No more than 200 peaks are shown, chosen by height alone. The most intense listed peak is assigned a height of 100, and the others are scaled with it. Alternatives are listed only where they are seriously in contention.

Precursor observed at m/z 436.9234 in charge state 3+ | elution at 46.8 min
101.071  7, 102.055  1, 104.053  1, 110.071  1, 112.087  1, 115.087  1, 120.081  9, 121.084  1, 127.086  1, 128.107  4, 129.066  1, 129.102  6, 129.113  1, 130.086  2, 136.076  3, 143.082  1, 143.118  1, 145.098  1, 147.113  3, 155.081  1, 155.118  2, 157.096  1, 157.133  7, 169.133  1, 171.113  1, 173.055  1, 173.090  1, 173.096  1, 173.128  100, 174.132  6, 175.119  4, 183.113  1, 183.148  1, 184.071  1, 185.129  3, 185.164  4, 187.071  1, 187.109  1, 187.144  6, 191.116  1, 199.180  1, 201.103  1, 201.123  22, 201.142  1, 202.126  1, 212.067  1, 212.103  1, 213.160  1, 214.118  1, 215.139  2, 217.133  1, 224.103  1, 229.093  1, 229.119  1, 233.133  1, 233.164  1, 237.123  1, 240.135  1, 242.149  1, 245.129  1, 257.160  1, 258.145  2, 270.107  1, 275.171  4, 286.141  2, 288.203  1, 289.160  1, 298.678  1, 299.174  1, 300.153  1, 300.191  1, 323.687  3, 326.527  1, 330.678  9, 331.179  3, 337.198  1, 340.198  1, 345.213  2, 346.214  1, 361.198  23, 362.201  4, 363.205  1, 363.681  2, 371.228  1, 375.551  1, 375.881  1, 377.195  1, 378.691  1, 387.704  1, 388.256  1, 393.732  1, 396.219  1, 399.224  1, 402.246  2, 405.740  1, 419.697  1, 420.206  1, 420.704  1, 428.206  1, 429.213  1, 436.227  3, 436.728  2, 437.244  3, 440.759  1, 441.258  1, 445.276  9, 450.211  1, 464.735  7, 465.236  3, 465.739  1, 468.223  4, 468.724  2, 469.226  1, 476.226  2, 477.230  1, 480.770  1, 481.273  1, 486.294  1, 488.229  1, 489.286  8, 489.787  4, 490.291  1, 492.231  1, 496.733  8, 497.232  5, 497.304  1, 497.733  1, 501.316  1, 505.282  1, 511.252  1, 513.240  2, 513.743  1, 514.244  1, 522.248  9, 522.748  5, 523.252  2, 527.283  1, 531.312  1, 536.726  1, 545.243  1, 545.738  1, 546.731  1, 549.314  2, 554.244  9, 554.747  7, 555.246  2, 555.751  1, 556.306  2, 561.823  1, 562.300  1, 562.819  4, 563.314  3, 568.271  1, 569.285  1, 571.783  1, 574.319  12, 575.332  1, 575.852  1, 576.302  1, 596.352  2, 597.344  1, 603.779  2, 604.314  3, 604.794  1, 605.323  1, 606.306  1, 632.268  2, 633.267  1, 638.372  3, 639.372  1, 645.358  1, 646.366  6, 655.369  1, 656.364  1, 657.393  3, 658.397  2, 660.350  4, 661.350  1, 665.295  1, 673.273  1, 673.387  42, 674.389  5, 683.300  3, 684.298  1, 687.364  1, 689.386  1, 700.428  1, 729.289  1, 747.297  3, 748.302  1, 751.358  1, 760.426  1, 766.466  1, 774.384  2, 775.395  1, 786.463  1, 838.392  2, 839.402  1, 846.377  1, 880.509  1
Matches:
1. ALFPNKHNVLR [90%]
PTMs: none
Elemental formula: C60H97N19O14
Error: +1.6 ppm
Matched intensity: 10%
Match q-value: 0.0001
Annotation:
y1	175.12
y2	288.20
y4	501.32
y5	638.37
y6	766.47
y7	880.51
y7++	440.76
y8++	489.29
y8+++	326.53
y9++	562.82
y9+++	375.55
b2	185.13
y8-NH3++	480.77
a2	157.13
immonium H	110.07
immonium R-NH3	112.09
immonium F	120.08
immonium R	129.11
immonium F M+1	121.08
y7++ M+1	441.26
y8-NH3++ M+1	481.27
y8++ M+1	489.79
y8++ M+2	490.29
y5 M+1	639.37

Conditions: Proteolysis: trypsin. MS instrument: Orbitrap Exploris 480 | fragmentation: HCD.